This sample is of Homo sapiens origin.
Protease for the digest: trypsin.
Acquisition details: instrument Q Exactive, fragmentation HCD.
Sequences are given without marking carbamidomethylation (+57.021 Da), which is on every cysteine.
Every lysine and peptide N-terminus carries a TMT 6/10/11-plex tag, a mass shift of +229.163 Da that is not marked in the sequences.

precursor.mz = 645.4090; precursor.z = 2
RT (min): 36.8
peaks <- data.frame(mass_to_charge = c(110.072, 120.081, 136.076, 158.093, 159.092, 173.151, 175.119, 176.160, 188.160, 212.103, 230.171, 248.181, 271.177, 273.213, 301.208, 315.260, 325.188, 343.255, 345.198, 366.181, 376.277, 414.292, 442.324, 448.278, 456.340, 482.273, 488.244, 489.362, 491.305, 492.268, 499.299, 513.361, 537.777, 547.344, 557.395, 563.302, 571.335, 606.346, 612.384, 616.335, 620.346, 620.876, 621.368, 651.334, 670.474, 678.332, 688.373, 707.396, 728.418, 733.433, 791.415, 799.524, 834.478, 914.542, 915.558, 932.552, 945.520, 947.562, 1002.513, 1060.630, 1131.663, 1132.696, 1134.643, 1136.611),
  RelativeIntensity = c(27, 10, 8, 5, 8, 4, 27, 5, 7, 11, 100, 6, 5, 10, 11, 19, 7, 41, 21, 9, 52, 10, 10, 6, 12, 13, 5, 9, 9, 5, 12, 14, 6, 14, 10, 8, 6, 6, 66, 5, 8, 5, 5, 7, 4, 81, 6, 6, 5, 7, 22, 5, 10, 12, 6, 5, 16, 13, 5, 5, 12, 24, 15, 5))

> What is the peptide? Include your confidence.
LLTLEDK
Confidence: 99%

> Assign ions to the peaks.
376.277 y1 | 491.305 y2 | 620.346 y3 | 733.433 y4 | 834.478 y5 | 947.562 y6 | 343.255 b1 | 456.340 b2 | 557.395 b3 | 670.474 b4 | 799.524 b5 | 914.542 b6 | 315.260 a1 | 230.171 tag ion

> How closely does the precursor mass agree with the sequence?
Error +2.1 ppm vs. calculated m/z 645.4077.

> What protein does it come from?
Tyrosine-protein kinase SYK (SYK, P43405), residues 369 to 375.

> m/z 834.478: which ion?
The peak at m/z 834.478 comes from y5, that is, the last 5 residues (TLEDK), charge 1+.

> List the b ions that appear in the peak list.
b1, b2, b3, b4, b5 and b6.